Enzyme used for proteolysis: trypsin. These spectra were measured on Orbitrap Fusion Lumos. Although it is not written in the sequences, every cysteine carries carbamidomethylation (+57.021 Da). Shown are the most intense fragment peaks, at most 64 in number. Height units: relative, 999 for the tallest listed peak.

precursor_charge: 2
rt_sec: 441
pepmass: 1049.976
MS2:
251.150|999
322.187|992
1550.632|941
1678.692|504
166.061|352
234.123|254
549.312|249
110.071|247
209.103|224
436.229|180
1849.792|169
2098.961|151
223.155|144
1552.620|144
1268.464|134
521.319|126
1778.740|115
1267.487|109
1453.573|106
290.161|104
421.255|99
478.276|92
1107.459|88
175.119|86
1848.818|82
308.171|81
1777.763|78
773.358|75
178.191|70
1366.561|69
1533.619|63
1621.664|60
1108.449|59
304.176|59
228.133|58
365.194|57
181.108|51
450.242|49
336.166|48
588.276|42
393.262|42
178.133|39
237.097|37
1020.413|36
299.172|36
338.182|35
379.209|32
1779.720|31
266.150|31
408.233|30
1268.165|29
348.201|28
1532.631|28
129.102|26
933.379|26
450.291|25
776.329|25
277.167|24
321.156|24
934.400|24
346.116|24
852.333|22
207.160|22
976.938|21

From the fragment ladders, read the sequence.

The precursor, m/z 1049.976 with charge state 2+, has neutral mass 2097.937 Da.

y ions, from the C-terminus, starting at water plus a proton (19.018):
y1 175.119: +156.101 = R
y2 338.182: +163.063 = Y
y4 588.276: +250.094 = perhaps S + Y (order unknown)
y6 773.358: +185.082 = perhaps A + N, or G + Q (order unknown)
y7 933.379: +160.021 = C(+57.02)
y8 1020.413: +87.034 = S
y9 1107.459: +87.046 = S
y10 1267.487: +160.028 = C(+57.02)
y11 1366.561: +99.074 = V
y12 1453.573: +87.012 = S
y13 1550.632: +97.059 = P
y14 1621.664: +71.032 = A
y15 1678.692: +57.028 = G
y16 1777.763: +99.071 = V
y17 1848.818: +71.055 = A
What is left from the last y ion to MH+: 250.13 = perhaps H + L/I (order unknown)

b ladder as read from the N-terminus, with a proton (1.007) as the base:
b2 251.150: +250.143 = perhaps H + L/I (order unknown)
b3 322.187: +71.037 = A
b4 421.255: +99.068 = V
b5 478.276: +57.021 = G
b6 549.312: +71.036 = A

Putting the steps together: <250.143>AVGAPSVCSSC<185.082><250.094>YR. This is not a full sequence.

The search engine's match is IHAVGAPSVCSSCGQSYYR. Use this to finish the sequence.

- IH: calculated 250.143, observed 250.143
- GQ: calculated 185.080, observed 185.082
- SY: calculated 250.095, observed 250.094
Calculated mass 2097.936 Da; observed 2097.937 Da.

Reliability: 0.99
Peak labels:
imm H	110.071
y1	175.119
int. HA-28	181.108
int. HA	209.103
a2	223.155
int. AVG	228.133
b2	251.150
int. AVGA	299.172
b3-18	304.176
int. HAV	308.171
y2-17	321.156
b3	322.187
y2	338.182
int. CGQ	346.116
int. HAVG	365.194
a4	393.262
b4	421.255
b5	478.276
a6	521.319
b6	549.312
y4	588.276
y6	773.358
y7	933.379
y8	1020.413
y9	1107.459
y10	1267.487
y11	1366.561
y12	1453.573
y13-18	1532.631
y13-17	1533.619
y13	1550.632
y14	1621.664
y15	1678.692
y16	1777.763
y17	1848.818